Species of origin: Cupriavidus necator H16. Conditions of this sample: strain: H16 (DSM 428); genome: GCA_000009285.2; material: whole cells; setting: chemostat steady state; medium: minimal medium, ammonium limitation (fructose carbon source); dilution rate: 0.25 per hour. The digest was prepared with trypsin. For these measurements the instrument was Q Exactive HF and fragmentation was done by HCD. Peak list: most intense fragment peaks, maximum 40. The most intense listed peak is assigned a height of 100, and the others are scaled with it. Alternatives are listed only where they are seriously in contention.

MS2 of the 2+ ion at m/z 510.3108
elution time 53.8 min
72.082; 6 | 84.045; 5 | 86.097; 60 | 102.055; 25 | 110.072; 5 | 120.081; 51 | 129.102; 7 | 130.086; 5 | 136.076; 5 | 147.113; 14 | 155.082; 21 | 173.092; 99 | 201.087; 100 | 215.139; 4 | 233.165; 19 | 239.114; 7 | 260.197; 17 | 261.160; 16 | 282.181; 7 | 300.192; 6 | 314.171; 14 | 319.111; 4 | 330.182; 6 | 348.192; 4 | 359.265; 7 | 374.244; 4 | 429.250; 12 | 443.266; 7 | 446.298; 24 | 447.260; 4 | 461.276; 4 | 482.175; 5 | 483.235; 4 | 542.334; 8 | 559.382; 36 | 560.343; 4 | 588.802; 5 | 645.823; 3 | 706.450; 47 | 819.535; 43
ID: AELFLSVLK, almost certain, 99%
Formula: C49H82N10O13; Theoretical neutral mass: 1018.6063 Da; Mass error: +0.7 ppm; Intensity explained: 88%; Backbone bonds with an ion: 7 of 8; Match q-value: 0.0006; Species: Cupriavidus necator; Neutral mass: 1018.607 Da; Peptide ends: one end was not made by the enzyme; Order not fixed by the main ion series: A1-E2
Peak assignments:
V immonium 72.082
E-H2O immonium 84.045
L/I immonium 86.097
E immonium 102.055
F immonium 120.081
y1-H2O 129.102
y1-NH3 130.086
y1 147.113
a2 173.092
b2 201.087
y4-NH3^2 215.139
internal LF-CO 233.165
y2 260.197
internal LF 261.160
internal LSV-H2O 282.181
internal LSV 300.192
b3 314.171
internal FLS-H2O 330.182
internal FLS 348.192
y3 359.265
internal LFL 374.244
y4 446.298
internal FLSV 447.260
internal LFLS 461.276
y5 559.382
y6 706.450
y7 819.535